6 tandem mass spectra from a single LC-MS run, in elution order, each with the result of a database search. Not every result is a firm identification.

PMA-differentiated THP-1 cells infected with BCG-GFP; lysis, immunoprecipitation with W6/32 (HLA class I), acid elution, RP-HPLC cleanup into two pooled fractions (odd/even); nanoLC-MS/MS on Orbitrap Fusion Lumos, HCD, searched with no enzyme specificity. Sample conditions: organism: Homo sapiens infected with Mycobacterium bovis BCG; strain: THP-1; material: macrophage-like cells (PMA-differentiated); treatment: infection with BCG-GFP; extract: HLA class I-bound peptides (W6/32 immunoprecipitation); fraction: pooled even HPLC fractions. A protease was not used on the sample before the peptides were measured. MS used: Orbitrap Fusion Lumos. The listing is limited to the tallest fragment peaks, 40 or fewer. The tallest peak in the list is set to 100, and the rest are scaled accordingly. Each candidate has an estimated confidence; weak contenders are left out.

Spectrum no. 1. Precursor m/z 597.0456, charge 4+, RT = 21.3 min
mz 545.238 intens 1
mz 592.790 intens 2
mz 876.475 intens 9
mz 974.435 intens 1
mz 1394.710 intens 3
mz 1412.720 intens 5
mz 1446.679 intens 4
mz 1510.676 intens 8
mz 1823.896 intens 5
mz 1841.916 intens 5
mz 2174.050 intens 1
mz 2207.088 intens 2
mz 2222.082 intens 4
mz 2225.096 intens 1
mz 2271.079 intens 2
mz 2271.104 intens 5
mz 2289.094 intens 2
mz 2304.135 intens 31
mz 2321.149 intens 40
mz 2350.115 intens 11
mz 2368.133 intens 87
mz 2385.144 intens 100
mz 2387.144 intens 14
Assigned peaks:
mz,ion
592.790,prec-NH3++++
1394.710,y10-H2O
1412.720,y10
1823.896,y14-H2O
1841.916,y14
2174.050,y17
2271.104,y18
2385.144,prec
Proposed sequence: GGPGKM(+15.99)DKGEHRQERRDRPY
Est. probability: 0.60
Neutral mass: 2384.153 Da

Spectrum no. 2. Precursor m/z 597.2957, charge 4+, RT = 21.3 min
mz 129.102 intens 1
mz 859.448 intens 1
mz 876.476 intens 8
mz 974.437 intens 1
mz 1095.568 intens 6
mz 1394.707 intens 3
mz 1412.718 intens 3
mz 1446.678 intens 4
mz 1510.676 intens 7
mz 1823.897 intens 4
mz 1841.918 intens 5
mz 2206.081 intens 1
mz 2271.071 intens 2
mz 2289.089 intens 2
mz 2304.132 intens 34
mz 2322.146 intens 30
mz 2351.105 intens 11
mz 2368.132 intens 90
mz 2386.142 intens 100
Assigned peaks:
mz,ion
859.448,y6-NH3
876.476,y6
974.437,b9
1394.707,y10-H2O
1412.718,y10
1446.678,b13-CH4SO
1510.676,b13
1823.897,y14-H2O
1841.918,y14
2271.071,y18-H2O
2289.089,y18
2386.142,prec
Proposed sequence: PGKM(+15.99)DSRGEHRQDRRERPY
Est. probability: 0.60
Neutral mass: 2385.154 Da

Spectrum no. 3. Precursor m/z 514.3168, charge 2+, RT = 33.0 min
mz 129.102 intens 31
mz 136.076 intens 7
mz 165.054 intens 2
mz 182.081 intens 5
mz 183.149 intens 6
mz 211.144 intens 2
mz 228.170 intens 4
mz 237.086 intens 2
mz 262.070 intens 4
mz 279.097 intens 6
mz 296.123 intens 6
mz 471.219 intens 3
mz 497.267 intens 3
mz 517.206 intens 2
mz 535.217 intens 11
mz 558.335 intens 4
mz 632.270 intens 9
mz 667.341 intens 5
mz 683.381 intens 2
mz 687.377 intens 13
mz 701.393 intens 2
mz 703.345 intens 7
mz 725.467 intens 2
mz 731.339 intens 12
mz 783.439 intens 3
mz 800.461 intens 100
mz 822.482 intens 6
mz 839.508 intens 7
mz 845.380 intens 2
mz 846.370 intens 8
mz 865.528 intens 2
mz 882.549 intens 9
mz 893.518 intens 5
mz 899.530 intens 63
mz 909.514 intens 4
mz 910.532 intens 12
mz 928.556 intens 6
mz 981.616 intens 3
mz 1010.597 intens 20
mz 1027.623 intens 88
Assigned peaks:
mz,ion
211.144,b2-NH3
228.170,b2
558.335,y5
687.377,y6
725.467,b6
783.439,y7-NH3
800.461,y7
822.482,b7-NH3
839.508,b7
893.518,b8-NH3
899.530,y8
1027.623,prec
Proposed sequence: KVLERVNAV
Est. probability: 0.99
Mods: none
Error: +0.5 ppm
Neutral mass: 1026.619 Da
Order not shown by the fragments: R5-V6, A8-V9
Likely co-fragmented peptide: SM(+15.99)KGDPVNY/2 at m/z 513.73, with y1 182.081, y2 296.123, b5 535.217, b6 632.270, b7 731.339, b8 845.380

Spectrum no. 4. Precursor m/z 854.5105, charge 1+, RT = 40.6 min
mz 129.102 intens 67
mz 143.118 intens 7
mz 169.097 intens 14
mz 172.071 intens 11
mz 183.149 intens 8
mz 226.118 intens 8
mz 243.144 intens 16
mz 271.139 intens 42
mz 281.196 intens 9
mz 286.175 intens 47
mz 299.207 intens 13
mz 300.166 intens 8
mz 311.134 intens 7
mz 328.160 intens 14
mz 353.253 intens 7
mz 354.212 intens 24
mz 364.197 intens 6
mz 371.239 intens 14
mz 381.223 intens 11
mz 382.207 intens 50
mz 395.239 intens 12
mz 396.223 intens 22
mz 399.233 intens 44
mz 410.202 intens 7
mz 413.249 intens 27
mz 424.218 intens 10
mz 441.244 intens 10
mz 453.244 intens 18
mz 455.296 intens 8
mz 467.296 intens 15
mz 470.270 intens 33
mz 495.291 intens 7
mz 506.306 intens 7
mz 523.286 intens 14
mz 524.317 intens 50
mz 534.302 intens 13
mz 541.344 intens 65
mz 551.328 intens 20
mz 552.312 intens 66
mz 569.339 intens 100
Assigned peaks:
mz,ion
143.118,a2
271.139,int(NGV)
286.175,y3
299.207,b3
300.166,int(KNG)
395.239,b4-H2O
396.223,b4-NH3
399.233,int(KNGV)
413.249,b4
453.244,b5-NH3
470.270,b5
541.344,a6
551.328,b6-H2O
552.312,b6-NH3
569.339,b6
Proposed sequence: GLKNGVPAV
Est. probability: 0.99
Mods: none
Error: +1.3 ppm
Neutral mass: 853.503 Da
Order not shown by the fragments: G1-K3, P7-V9

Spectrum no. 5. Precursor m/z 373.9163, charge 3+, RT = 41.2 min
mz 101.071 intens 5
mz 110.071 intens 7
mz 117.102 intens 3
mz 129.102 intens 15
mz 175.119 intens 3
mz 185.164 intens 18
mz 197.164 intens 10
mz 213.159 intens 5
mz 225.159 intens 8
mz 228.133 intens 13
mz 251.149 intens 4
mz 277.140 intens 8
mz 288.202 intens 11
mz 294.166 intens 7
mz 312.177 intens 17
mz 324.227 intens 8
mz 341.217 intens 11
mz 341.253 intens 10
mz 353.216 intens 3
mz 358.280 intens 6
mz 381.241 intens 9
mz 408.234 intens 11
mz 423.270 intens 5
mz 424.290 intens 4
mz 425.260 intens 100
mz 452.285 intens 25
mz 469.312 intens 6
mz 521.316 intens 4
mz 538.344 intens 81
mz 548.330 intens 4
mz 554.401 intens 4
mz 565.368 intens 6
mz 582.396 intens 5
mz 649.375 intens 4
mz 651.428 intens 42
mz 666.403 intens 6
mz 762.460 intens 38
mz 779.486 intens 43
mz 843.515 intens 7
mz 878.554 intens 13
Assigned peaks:
mz,ion
101.071,immonium Q
110.071,immonium H
185.164,int(LV-CO)
213.159,int(LV)
225.159,b2-NH3
228.133,int(VQ)
251.149,int(LH)
288.202,y2
294.166,int(HR)
324.227,b3-NH3
341.217,int(LVQ)
341.253,b3
408.234,y3-NH3
425.260,y3
452.285,b4-NH3
469.312,b4
521.316,y4-NH3
538.344,y4
554.401,a5
565.368,b5-NH3
582.396,b5
651.428,y5
762.460,y6-NH3
779.486,y6
878.554,y7
Proposed sequence: KLVQILHRL
Est. probability: 0.99
Mods: none
Error: -1.5 ppm
Neutral mass: 1118.727 Da
Order not shown by the fragments: K1-L2, R8-L9

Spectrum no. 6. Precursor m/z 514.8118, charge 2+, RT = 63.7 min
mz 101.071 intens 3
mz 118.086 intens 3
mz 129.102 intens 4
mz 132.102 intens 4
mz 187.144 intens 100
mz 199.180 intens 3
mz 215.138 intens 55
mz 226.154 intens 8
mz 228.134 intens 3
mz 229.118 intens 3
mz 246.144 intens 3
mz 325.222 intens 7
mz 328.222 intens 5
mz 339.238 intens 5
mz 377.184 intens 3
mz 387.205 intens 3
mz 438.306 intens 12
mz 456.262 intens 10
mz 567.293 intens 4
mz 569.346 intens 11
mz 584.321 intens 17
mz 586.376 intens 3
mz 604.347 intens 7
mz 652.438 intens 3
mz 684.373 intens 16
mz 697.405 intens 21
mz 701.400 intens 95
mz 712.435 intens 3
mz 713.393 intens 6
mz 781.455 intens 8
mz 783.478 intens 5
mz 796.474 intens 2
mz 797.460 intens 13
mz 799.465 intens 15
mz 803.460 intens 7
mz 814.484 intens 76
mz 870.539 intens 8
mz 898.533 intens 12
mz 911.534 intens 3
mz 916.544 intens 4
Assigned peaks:
mz,ion
101.071,immonium Q
118.086,y1
187.144,a2
215.138,b2
226.154,int(PK)
228.134,y2-H2O
229.118,y2-NH3
246.144,y2
325.222,int(PKV)
328.222,b3
339.238,int(LPK)
377.184,y3
438.306,int(LPKV)
456.262,int(PKVM)
584.321,int(PKVMQ)
604.347,y5
652.438,b6
684.373,y6-NH3
701.400,y6
783.478,b7
797.460,y7-NH3
814.484,y7
911.534,b8
Proposed sequence: TILPKVMQV
Est. probability: 0.99
Mods: none
Error: -0.9 ppm
Neutral mass: 1027.609 Da
Order not shown by the fragments: T1-I2, K5-V6